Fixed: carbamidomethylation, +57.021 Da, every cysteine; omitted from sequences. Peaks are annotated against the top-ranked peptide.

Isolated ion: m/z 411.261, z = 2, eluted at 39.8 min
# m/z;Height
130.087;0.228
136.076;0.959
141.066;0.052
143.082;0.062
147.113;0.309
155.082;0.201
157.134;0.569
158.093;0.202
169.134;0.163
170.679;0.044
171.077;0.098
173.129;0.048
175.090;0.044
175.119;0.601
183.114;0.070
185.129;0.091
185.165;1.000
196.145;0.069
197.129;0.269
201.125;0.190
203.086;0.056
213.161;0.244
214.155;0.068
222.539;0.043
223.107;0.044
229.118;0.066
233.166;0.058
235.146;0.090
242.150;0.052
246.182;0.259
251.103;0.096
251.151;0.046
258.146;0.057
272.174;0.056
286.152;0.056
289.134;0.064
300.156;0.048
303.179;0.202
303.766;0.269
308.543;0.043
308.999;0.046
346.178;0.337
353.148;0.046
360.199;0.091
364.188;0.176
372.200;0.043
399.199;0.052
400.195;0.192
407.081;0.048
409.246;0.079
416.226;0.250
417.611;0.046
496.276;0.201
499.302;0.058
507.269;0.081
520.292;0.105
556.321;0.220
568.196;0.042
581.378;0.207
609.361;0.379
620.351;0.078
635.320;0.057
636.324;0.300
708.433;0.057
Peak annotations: 147.113 y1, 246.182 y2, 409.246 y3, 496.276 y4, 609.361 y5, 708.433 y6, 213.161 b2, 130.087 y1-NH3, 185.165 a2, 346.178 LSY-H2O internal, 364.188 LSY internal, 136.076 imm. Y
Sequence: LVLSYVK
P(correct): 0.99
Molecular formula: C40H68N8O10 | Matched intensity: 41% | Bonds covered: 6 of 6 | Protein: Cation-independent mannose-6-phosphate receptor (IGF2R, F6VWA8) | Taxon: Equus caballus | Neutral mass: 820.507 Da

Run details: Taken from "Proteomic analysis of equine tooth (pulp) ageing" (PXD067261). The origin of the sample is Equus caballus. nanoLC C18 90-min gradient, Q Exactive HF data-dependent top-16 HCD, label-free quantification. Experimental condition: material: dental pulp of cheek tooth; extract: guanidine hydrochloride extract. Proteins were subjected to digestion with trypsin. Source instrument: Q Exactive HF.